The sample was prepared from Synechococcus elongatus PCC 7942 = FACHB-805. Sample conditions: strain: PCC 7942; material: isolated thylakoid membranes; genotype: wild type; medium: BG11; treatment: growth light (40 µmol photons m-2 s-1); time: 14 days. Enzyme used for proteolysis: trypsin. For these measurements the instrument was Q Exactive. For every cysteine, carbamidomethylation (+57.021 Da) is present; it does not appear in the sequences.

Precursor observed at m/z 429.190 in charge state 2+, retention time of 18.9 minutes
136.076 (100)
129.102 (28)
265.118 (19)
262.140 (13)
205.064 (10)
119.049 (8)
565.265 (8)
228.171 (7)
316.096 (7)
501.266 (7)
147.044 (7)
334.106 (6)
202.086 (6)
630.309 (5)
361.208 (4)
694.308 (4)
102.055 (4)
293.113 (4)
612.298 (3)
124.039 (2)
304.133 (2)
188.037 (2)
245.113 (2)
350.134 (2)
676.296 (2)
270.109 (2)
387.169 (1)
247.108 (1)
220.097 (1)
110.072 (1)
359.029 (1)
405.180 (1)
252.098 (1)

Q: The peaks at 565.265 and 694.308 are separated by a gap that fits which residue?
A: Gap: 129.043 | Match: glutamate (E) | Residue mass: 129.043

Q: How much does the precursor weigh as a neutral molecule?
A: It is 856.365 Da, since (m/z − 1.00728) × 2 gives that value.

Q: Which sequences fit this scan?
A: YEGM(ox)VKD 99%

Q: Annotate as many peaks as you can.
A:
  136.076 imm Y
  265.118 a2
  262.140 y2
  205.064 int. GM(ox)
  565.265 y5
  228.171 int. VK
  316.096 int. EGM(ox)-H2O
  501.266 y5-CH4SO
  334.106 int. EGM(ox)
  630.309 y6-CH4SO
  361.208 y3
  694.308 y6
  102.055 imm E
  293.113 b2
  304.133 int. GM(ox)V
  245.113 y2-NH3
  350.134 b3
  676.296 y6-H2O

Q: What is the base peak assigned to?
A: m/z 136.076 is due to imm Y, that is, the immonium ion of tyrosine.

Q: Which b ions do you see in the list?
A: b2 and b3.